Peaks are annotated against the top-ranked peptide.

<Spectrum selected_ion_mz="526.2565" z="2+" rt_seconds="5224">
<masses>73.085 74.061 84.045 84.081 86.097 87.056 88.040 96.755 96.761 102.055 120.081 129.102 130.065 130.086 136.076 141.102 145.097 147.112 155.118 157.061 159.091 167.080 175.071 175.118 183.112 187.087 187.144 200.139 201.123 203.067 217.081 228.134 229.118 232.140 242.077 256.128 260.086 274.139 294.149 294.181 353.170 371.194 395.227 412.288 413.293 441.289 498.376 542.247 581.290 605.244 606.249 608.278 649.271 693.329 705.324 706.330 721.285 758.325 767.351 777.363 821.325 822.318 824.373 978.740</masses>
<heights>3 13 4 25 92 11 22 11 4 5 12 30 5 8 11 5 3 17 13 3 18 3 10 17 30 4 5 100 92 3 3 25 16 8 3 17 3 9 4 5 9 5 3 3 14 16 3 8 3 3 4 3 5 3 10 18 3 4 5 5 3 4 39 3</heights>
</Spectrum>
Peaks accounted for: {"74.061": "imm. T", "84.045": "imm. E-H2O", "84.081": "imm. K-NH3", "86.097": "imm. L/I", "87.056": "a1", "88.040": "imm. D", "102.055": "imm. E", "120.081": "imm. F", "129.102": "y1-H2O", "130.086": "y1-NH3", "147.112": "y1", "200.139": "a2", "228.134": "b2", "294.181": "y2", "395.227": "y3", "581.290": "y5", "758.325": "b8", "767.351": "y7", "824.373": "y8"}
Top hit: NLGGEDATFK, 0.99
Formula: C45H70N12O17
Error: +0.2 ppm
Explained intensity: 50%
Bond coverage: 6 of 9
Source protein: JmjC domain-containing protein (TRIADDRAFT_63974, B3RX21)
Location: 102-111

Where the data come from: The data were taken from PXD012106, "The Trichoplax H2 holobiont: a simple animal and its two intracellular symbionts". Species of origin: Trichoplax sp. H2. Recorded for this sample: material: whole animals. Proteins were digested with trypsin. MS instrument: Q Exactive | fragmentation: HCD.